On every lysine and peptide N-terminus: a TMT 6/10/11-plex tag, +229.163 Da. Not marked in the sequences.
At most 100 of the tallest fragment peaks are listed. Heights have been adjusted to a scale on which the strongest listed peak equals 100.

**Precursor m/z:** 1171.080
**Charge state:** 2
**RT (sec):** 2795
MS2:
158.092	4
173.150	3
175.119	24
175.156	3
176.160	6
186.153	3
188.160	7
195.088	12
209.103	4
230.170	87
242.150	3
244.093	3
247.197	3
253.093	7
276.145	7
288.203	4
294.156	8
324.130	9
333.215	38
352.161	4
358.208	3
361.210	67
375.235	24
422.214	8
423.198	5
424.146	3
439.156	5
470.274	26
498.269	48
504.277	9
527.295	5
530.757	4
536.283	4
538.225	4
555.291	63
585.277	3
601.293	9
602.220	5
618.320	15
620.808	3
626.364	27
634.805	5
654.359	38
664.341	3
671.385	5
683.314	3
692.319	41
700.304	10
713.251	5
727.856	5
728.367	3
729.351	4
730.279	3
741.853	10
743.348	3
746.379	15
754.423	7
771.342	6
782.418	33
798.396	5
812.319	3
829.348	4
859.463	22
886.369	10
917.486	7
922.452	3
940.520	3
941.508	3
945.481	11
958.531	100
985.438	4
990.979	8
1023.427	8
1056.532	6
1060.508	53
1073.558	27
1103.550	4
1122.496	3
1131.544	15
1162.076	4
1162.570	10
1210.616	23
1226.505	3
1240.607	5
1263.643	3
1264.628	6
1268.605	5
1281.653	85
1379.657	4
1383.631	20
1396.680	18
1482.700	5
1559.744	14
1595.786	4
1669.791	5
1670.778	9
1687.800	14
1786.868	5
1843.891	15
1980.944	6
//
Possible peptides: {"MHGVQYDAHDVLQNESLR": 0.99}
PTMs: only the fixed ones
Monoisotopic mass: 2340.1484 Da
Intensity explained: 90%
Bond coverage: 17 of 17
Taxon: Drosophila melanogaster
Observed mass: 2340.145 Da
Residues whose order the peaks leave open: none
Identified fragments: 958.531 (y8), 230.170 (whole tag), 1281.653 (y11), 361.210 (b1), 555.291 (b3), 1060.508 (b7), 498.269 (b2), 692.319 (b10++), 333.215 (a1), 654.359 (b4), 782.418 (b5), 626.364 (a4), 1073.558 (y9), 470.274 (a2), 175.119 (y1), 375.235 (y3), 1210.616 (y10), 859.463 (y7), 1383.631 (b10), 1396.680 (y12), 1843.891 (y16), 618.320 (y5), 746.379 (y6), 1131.544 (b8), 1559.744 (y13), 1687.800 (y14), 195.088 (HG internal), 945.481 (b6), 1162.570 (precursor-NH3++), 741.853 (b11++), 324.130 (DAH internal), 601.293 (y5-NH3), 504.277 (y4), 1670.778 (y14-NH3), 294.156 (HGV internal), 990.979 (y17++), 422.214 (HGVQ internal), 754.423 (a5), 253.093 (HD internal), 917.486 (a6), 1056.532 (y9-NH3), 1264.628 (y11-NH3), 1980.944 (y17), 1268.605 (b9), 423.198 (AHDV internal), 1669.791 (y14-H2O), 527.295 (a3), 1786.868 (y15), 798.396 (b12++), 1482.700 (b11), 439.156 (DAHD internal), 634.805 (b9++), 1240.607 (a9), 729.351 (y6-NH3), 1379.657 (y12-NH3), 288.203 (y2), 352.161 (HDV internal), 1103.550 (a8), 158.092 (y1-NH3), 1162.076 (precursor-H2O++), 209.103 (AH internal), 1595.786 (b12), 940.520 (y8-H2O), 358.208 (y3-NH3), 728.367 (y6-H2O), 244.093 (NE internal), 242.150 (LQ internal), 922.452 (y16++), 941.508 (y8-NH3), 683.314 (b10-H2O++), 1263.643 (y11-H2O)

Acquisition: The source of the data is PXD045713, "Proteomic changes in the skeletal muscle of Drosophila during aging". The material is from Drosophila melanogaster. Conditions of this sample: run type: fraction series; strain: w1118; material: thorax (skeletal muscle), male; mixed conditions: age 1 week and 8 weeks; fraction: 13. Digested with trypsin. Fragmentation: HCD; instrument: Orbitrap Fusion.